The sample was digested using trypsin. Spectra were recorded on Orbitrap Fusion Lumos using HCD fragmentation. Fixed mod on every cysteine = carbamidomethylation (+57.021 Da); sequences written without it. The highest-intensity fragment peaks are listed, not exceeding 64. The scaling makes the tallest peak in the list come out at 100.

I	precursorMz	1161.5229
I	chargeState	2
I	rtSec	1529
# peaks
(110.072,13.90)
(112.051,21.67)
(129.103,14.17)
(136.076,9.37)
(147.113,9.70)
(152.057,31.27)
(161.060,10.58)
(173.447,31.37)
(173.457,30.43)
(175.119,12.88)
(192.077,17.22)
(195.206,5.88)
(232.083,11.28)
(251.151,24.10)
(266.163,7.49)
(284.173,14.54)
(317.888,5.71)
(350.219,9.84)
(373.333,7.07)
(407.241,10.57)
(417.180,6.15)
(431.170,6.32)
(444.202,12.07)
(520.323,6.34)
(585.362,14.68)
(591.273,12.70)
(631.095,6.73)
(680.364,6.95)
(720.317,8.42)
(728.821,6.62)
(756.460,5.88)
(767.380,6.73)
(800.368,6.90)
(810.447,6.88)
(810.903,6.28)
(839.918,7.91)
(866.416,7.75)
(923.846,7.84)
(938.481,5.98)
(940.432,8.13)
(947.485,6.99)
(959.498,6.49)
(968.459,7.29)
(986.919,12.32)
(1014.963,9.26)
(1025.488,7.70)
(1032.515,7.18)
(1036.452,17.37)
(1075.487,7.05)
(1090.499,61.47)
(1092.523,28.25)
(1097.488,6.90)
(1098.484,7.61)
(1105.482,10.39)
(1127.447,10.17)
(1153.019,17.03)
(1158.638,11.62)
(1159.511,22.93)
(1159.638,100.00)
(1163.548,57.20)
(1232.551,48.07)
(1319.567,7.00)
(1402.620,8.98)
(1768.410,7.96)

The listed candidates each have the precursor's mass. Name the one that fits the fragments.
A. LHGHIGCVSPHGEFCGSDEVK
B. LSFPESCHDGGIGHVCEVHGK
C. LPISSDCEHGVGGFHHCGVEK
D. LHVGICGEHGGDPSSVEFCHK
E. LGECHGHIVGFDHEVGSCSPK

Pick D, LHVGICGEHGGDPSSVEFCHK. Ion types: b and y; matched: 4 for A, 1 for B, 2 for C, 17 for D and 2 for E.

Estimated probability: 0.99
Peaks accounted for: 110.072 (imm. H) | 129.103 (y1-18) | 147.113 (y1) | 251.151 (b2) | 266.163 (y2-18) | 284.173 (y2) | 350.219 (b3) | 407.241 (b4) | 444.202 (y3) | 520.323 (b5) | 591.273 (y4) | 680.364 (b6) | 720.317 (y5) | 728.821 (y13^2) | 866.416 (b8) | 986.919 (y18^2) | 1036.452 (y19^2) | 1090.499 (y9) | 1153.019 (precursor-17^2) | 1232.551 (b12) | 1319.567 (y12)